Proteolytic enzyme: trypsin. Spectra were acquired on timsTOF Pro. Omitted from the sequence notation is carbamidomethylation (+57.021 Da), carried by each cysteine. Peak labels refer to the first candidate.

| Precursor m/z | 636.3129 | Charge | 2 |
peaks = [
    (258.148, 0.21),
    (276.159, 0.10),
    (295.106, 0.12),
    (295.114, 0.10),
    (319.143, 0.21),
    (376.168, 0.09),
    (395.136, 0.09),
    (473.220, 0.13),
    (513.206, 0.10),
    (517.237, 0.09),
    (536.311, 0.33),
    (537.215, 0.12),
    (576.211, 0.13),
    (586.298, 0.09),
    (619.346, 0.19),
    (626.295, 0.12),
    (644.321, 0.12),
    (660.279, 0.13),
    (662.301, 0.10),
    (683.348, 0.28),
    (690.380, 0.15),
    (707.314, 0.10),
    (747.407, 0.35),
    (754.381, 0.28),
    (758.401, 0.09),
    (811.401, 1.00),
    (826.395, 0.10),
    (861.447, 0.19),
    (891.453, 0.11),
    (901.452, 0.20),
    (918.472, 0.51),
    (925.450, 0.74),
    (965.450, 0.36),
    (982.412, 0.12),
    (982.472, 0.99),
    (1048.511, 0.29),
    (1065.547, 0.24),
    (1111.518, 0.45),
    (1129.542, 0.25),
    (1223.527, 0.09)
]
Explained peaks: 276.159 y2 +EK, 536.311 y4 +FI, 683.348 y5 +M(+15.99), 754.381 y6 +A, 811.401 y7 +G, 925.450 y8 +N, 982.472 y9 +G, 1129.542 y10 +F, 258.148 y2-H2O, 619.346 y5-CH4SO, 747.407 y7-CH4SO, 861.447 y8-CH4SO, 918.472 y9-CH4SO, 965.450 y9-NH3, 1065.547 y10-CH4SO, 295.114 internal M(+15.99)F, 319.143 internal FGN
Proposed peptide: AAFGNGAM(+15.99)FIEK
Probability correct: 99%
Alternatives: n/a
Mods: oxidation on M8
Monoisotopic mass: 1270.6016 Da
Precursor error: +7.6 ppm
Observed mass: 1270.611 Da